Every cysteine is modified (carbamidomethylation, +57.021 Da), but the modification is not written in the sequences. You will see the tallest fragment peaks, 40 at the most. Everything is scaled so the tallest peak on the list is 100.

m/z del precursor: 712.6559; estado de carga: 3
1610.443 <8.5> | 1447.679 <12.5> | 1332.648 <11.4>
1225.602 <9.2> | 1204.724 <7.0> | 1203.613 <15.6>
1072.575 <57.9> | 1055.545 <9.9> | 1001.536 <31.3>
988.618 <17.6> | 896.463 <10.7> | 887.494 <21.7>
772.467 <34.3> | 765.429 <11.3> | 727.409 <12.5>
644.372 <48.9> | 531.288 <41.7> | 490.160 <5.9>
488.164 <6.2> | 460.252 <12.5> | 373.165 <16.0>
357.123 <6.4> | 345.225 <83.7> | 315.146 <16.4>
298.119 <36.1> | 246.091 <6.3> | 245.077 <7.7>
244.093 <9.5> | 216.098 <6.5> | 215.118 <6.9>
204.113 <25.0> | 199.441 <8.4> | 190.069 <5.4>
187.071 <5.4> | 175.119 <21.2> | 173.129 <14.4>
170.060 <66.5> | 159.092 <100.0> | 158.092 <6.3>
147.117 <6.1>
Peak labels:
mz,ion
175.12,y1 +R
345.23,y3 +GI
460.25,y4 +D
531.29,y5 +A
644.37,y6 +L
772.47,y7 +K
887.49,y8 +D
1001.54,y9 +N
1072.58,y10 +A
1203.61,y11 +M
1332.65,y12 +E
1447.68,y13 +D
315.15,b2 +WQ
158.09,y1-17
1055.55,y10-17
298.12,b2-17
187.07,internal-AD
216.10,internal-NE-28
244.09,internal-NE
245.08,internal-ED
246.09,internal-MN
488.16,internal-NEDE
490.16,internal-MNED
159.09,immonium W
Interpretation: WQMNEDEMANDKLADGIR (99%)
Modifications: none; Chemical formula: C88H138N26O32S2; Monoisotopic mass: 2134.9412 Da; Explained intensity: 72%; Bonds covered: 13 of 17; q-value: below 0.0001; Protein: Transaldolase (G4LZK0); Position in protein: 290-307; Measured neutral mass: 2134.946 Da

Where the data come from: The biological source of the sample is Schistosoma mansoni. Sample conditions: material: esophageal fragment; time: adult, 45 days after mouse infection. Digestion enzyme: trypsin.